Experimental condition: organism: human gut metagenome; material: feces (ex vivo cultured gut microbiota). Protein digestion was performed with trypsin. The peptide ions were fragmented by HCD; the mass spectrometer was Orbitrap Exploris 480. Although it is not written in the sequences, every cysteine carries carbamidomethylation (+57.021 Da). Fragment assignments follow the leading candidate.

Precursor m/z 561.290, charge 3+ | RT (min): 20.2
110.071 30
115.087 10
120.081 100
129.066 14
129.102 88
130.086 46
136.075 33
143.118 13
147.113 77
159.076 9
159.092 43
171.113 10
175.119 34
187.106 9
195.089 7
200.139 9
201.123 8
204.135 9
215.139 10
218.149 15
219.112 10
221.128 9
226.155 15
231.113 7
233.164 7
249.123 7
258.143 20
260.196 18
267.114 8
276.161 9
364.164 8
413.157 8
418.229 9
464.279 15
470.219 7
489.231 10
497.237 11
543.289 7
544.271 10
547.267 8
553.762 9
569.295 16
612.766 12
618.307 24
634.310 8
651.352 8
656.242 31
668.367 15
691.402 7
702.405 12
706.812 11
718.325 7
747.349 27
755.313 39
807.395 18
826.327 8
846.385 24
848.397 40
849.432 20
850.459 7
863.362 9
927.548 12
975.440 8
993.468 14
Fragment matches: 147.11 (y1) | 260.20 (y2) | 702.41 (y6) | 927.55 (y8) | 464.28 (y8++) | 413.16 (b4) | 656.24 (b6) | 755.31 (b7) | 129.10 (y1-H2O) | 130.09 (y1-NH3) | 110.07 (imm. H)
Candidate sequences: {"SGMHQDVPKDDVIIK": 0.90}
Molecular formula: C72H120N20O24S; Theoretical neutral mass: 1680.8505 Da; Matched intensity: 32%; Measured neutral mass: 1680.848 Da; Stretches of unproven order: S1-H4, Q5-D6, P8-K9, D10-I13